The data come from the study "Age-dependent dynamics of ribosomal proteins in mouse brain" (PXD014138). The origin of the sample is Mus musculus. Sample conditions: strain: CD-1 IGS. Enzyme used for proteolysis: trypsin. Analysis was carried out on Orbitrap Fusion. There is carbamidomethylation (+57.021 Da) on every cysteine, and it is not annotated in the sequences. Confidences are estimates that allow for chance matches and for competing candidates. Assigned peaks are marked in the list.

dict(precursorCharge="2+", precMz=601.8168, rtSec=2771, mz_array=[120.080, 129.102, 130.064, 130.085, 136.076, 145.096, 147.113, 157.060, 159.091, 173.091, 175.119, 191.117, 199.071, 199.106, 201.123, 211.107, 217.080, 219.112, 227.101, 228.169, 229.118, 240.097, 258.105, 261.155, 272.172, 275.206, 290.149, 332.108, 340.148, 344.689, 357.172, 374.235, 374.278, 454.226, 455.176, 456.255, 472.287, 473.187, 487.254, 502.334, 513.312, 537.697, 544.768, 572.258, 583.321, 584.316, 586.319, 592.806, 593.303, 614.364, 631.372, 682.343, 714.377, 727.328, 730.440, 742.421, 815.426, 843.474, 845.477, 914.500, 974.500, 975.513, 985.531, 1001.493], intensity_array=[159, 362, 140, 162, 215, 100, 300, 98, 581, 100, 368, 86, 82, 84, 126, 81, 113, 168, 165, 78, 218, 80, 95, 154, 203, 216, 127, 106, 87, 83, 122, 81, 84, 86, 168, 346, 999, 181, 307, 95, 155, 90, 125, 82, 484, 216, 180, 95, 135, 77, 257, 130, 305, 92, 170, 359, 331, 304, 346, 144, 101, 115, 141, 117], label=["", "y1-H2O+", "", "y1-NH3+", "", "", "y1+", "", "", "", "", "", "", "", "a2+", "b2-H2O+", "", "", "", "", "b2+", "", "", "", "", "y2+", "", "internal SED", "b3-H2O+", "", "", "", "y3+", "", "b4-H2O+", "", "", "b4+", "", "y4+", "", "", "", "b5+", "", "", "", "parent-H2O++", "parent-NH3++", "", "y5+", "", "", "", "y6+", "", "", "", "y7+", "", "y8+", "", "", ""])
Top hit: [Formyl]-LSEDVEQVKK
P(correct): 80%
Lower-ranked matches: LS[Formyl]EDVEQVKK, probability 5%
The peaks do not settle the modification site.